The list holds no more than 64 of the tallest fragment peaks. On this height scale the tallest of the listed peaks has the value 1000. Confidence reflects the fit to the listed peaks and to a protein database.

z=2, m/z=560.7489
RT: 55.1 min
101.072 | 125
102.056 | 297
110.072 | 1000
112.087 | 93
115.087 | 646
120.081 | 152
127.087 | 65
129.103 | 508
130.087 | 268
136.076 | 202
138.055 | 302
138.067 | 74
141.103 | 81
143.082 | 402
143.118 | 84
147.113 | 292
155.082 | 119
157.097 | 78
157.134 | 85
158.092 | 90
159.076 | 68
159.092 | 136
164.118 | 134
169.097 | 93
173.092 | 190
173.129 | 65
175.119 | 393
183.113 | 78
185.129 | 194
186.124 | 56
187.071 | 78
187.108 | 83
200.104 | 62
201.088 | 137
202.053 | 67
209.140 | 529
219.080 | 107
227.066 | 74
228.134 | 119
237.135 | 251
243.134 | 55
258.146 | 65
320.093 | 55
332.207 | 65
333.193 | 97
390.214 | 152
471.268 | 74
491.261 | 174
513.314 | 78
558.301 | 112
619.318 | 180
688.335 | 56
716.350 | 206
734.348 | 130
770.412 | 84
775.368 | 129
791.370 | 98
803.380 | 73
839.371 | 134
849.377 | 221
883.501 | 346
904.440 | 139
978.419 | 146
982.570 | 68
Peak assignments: imm E 102.056 | a2 115.087 | y1-18 129.103 | y1-17 130.087 | b2 143.082 | y1 147.113 | imm W 159.092 | y2 333.193 | y3 390.214 | y4 491.261 | y6 619.318 | y7 734.348 | y8 849.377 | y9 978.419
Top candidate: AAEDDGATGWK, 99%
Modifications: none | Calculated mass: 1119.4833 Da | Error: -0.0 ppm | Explained intensity: 34% | Bonds covered: 8 of 10 | Neutral mass: 1119.483 Da
Likely interfering peptide: HVLEQPAVAR/2 at m/z 560.32, with y1 175.119 | b2 237.135 | y5 513.314 | y7 770.412 | y8 883.501 | y9 982.570

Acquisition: The specimen is from Bordetella bronchiseptica. Conditions of this sample: material: cells; medium: Stainer-Scholte medium. The proteins were cleaved with trypsin. Instrument = Q Exactive.